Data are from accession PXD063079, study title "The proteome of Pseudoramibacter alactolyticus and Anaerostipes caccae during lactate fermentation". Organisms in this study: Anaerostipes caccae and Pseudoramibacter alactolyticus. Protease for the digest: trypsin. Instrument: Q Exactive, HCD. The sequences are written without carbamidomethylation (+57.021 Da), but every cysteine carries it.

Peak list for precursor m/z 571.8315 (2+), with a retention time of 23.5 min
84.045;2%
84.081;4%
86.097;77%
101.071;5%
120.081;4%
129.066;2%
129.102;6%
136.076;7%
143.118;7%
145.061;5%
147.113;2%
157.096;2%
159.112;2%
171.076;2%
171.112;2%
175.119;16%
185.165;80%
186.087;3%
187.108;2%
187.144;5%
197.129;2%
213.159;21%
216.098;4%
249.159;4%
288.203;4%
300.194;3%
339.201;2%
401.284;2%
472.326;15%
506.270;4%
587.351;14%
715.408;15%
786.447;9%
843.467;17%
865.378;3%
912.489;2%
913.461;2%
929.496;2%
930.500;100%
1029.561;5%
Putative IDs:
* LVSGAQDALIR (prob. 99%)
Chemical formula: C49H87N15O16
Monoisotopic mass: 1141.6455 Da
Backbone bonds with an ion: 10 of 10
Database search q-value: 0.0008
Source protein: 6,7-dimethyl-8-ribityllumazine synthase (ribH, E6MEE5)
Precursor neutral mass: 1141.648 Da
Fragment matches:
m/z 175.119: y1+
m/z 288.203: y2+
m/z 401.284: y3+
m/z 472.326: y4+
m/z 587.351: y5+
m/z 715.408: y6+
m/z 786.447: y7+
m/z 843.467: y8+
m/z 930.500: y9+
m/z 1029.561: y10+
m/z 213.159: b2+
m/z 300.194: b3+
m/z 912.489: y9-H2O+
m/z 339.201: b4-H2O+
m/z 185.165: a2+
m/z 129.066: internal GA
m/z 145.061: internal SG
m/z 159.112: internal VS-CO
m/z 187.108: internal VS
m/z 216.098: internal SGA
m/z 84.045: Q-NH3 immonium
m/z 86.097: L/I immonium
m/z 101.071: Q immonium